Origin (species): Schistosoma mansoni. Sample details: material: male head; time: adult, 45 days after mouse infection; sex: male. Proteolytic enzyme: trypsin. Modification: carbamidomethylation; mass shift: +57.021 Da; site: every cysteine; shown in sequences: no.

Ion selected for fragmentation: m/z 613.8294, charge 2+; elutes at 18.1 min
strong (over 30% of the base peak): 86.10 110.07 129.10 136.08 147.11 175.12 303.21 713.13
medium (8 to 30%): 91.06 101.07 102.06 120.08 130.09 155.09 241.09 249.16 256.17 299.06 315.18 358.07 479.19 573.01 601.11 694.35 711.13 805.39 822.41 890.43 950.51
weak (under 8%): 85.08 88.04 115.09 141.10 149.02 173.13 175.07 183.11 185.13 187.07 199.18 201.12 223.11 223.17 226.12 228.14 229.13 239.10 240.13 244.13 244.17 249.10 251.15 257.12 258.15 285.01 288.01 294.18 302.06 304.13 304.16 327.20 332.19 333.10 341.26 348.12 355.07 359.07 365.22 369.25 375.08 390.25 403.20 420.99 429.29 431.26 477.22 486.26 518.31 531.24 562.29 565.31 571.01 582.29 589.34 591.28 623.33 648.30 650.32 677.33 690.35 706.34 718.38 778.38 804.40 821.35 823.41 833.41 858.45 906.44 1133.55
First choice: YIKQEFDKR
Est. probability: 0.99
Elemental formula: C56H87N15O16 | Calculated monoisotopic mass: 1225.6455 Da | Precursor error: -1.0 ppm | Explained intensity: 35% | Backbone bonds with an ion: 6 of 8 | From protein: Dynein light chain (A0A5K4FAR3) | Taxon: Schistosoma mansoni | Neutral mass: 1225.644 Da | Residues the ladder does not order: Y1-I2, F6-D7
Fragment ions:
imm L/I 86.10
imm D 88.04
imm Q 101.07
imm E 102.06
imm F 120.08
imm Y 136.08
y1 175.12
a2 249.16
y2 303.21
y6-NH3++ 403.20
y4 565.31
y5 694.35
y6-H2O 804.40
y6-NH3 805.39
y6 822.41
b7-H2O 906.44
y7 950.51